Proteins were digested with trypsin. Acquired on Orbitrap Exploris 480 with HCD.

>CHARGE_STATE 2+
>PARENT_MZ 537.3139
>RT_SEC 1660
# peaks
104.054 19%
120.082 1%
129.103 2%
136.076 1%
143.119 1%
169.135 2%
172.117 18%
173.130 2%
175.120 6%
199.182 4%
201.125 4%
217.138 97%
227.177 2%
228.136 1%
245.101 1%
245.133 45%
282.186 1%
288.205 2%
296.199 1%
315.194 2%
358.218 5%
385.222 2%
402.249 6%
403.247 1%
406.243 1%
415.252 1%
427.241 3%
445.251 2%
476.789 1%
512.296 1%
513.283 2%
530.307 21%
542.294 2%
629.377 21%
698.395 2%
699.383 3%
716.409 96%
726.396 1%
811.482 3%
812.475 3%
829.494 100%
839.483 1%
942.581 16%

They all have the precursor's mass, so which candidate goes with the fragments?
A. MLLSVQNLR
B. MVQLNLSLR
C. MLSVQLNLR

Answer: A
Matches (b and y ions) = 13 for A, 4 for B and 7 for C.

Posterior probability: 99%
Peak annotations: 175.12 [y1+], 288.21 [y2+], 402.25 [y3+], 530.31 [y4+], 629.38 [y5+], 315.19 [y5++], 716.41 [y6+], 829.49 [y7+], 415.25 [y7++], 942.58 [y8+], 245.13 [b2+], 358.22 [b3+], 445.25 [b4+], 385.22 [y3-NH3+], 512.30 [y4-H2O+], 513.28 [y4-NH3+], 698.40 [y6-H2O+], 699.38 [y6-NH3+], 811.48 [y7-H2O+], 812.48 [y7-NH3+], 406.24 [y7-H2O++], 427.24 [b4-H2O+], 217.14 [a2+], 173.13 [int. LS-CO], 199.18 [int. LL-CO], 201.13 [int. LS], 227.18 [int. LL], 228.14 [int. VQ], 104.05 [imm(M)]